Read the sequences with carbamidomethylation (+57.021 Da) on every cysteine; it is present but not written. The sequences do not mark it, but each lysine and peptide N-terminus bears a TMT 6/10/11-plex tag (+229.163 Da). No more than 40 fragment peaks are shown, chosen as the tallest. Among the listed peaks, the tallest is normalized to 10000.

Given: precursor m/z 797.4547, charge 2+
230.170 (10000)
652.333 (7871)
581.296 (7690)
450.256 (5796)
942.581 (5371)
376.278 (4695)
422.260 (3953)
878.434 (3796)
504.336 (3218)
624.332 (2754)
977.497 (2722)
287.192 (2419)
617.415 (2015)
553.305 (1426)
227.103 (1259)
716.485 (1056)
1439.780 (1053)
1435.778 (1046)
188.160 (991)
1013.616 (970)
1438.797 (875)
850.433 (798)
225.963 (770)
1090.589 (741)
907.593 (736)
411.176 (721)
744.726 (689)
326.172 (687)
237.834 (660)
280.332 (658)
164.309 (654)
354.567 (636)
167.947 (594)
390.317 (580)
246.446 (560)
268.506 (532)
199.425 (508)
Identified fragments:
y1 +K 376.278
y2 +Q 504.336
y3 +L 617.415
y4 +V 716.485
y6 +PE 942.581
y7 +A 1013.616
b1 +G 287.192
b2 +Y 450.256
b3 +M 581.296
b4 +A 652.333
b6 +PE 878.434
b7 +V 977.497
b8 +L 1090.589
a2 422.260
a3 553.305
a6 850.433
internal-PE 227.103
internal-PEV 326.172
whole tag 230.170
Best hit: GYMAPEVLQK (secure)
PTMs: only the fixed ones | Calculated monoisotopic mass: 1592.9002 Da | Precursor error: -3.4 ppm | Share of listed intensity explained: 82% | Bonds covered: 8 of 9 | Neutral mass: 1592.895 Da

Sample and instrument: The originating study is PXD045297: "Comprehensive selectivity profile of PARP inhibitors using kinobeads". Material from Homo sapiens was analysed. Sample conditions: material: lysate mix of HEK293, K-562, HepG2 cells and placenta; method: kinobeads pull-down, TMT labelled. Digestion of the proteins employed trypsin.